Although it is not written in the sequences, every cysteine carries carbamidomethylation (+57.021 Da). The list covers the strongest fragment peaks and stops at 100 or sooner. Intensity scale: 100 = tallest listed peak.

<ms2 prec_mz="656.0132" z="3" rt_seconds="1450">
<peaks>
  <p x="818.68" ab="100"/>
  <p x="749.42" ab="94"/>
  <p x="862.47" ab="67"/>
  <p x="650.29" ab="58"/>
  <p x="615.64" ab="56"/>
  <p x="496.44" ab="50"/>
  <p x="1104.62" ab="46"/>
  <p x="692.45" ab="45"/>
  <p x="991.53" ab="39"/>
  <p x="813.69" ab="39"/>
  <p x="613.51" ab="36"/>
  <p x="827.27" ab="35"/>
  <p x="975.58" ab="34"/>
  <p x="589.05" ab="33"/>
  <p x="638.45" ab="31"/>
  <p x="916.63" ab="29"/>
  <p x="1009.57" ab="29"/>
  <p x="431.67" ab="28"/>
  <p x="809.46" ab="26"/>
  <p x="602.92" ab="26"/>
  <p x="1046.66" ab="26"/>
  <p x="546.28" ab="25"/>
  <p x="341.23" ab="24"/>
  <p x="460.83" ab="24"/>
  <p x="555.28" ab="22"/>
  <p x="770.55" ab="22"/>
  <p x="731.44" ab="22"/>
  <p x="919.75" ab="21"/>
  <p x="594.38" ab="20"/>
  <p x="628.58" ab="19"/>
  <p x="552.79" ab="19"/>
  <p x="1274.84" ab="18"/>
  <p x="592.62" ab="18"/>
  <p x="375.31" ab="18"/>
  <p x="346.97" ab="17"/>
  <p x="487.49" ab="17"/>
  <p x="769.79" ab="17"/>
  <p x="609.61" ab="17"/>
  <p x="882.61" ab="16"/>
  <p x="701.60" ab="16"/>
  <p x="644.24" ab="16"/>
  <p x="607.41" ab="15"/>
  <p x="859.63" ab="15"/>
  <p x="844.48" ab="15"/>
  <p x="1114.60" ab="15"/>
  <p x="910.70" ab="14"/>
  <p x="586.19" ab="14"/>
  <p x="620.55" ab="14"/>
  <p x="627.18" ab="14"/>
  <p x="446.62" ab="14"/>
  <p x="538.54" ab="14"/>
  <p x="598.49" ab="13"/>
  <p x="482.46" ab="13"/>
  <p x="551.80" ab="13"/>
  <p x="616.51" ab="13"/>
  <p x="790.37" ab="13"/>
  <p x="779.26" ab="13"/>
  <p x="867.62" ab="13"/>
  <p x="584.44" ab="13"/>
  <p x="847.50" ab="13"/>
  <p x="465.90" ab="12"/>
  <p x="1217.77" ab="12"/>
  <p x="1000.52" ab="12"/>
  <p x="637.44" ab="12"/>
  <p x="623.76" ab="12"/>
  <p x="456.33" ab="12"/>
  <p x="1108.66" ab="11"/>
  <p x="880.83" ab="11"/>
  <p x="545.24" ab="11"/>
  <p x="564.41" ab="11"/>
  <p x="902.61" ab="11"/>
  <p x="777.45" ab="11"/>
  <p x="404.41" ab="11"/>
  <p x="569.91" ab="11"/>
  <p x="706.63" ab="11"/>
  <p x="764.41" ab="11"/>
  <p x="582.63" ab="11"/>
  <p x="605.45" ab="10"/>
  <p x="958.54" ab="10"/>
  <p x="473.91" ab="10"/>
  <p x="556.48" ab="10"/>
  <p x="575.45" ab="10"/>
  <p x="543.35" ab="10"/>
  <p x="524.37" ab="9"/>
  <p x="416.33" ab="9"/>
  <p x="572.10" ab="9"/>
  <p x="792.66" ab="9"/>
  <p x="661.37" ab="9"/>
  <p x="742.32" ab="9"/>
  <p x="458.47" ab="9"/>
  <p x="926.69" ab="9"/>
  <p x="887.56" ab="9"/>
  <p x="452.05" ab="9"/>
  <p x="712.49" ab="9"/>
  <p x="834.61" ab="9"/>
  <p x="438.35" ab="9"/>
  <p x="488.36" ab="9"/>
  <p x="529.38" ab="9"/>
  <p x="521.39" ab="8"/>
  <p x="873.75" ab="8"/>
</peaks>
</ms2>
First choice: SDKPHQNLAIIGHVDHGK [0.99]
Chemical formula: C85H136N28O26 | Calculated monoisotopic mass: 1965.0181 Da | Order not shown by the fragments: S1-K3, P4-H5, H16-G17
Fragment assignments: 341.23 (y3), 404.41 (b7^2), 456.33 (y4), 460.83 (b8^2), 496.44 (b9^2), 552.79 (b10^2), 555.28 (y5), 556.48 (y5 M+1), 609.61 (b11^2), 637.44 (y12^2), 650.29 (precursor-H2O^3), 692.45 (y6), 701.60 (y13^2), 706.63 (b13^2), 731.44 (y7-H2O), 749.42 (y7), 790.37 (b7-NH3), 813.69 (b15^2), 818.68 (y15^2), 844.48 (y8-H2O), 862.47 (y8), 910.70 (b17^2), 975.58 (y9), 991.53 (b9), 1046.66 (y10), 1104.62 (b10), 1217.77 (b11)

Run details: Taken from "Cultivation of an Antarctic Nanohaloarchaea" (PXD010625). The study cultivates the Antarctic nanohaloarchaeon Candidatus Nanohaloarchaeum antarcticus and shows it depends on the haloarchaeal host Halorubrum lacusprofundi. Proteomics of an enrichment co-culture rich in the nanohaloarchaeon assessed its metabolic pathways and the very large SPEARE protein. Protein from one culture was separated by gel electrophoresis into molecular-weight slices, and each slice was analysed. Sample details: run type: fraction series; organism: Candidatus Nanohaloarchaeum antarcticus with Halorubrum lacusprofundi (enrichment co-culture); material: cells (whole cell protein extract); extract: SDS-PAGE gel slice, in-gel trypsin digest; fraction: gel slice 52-95 kDa. The digesting enzyme was trypsin. These spectra were measured on Orbitrap Fusion Lumos. Fragment tolerance: 0.5 m/z.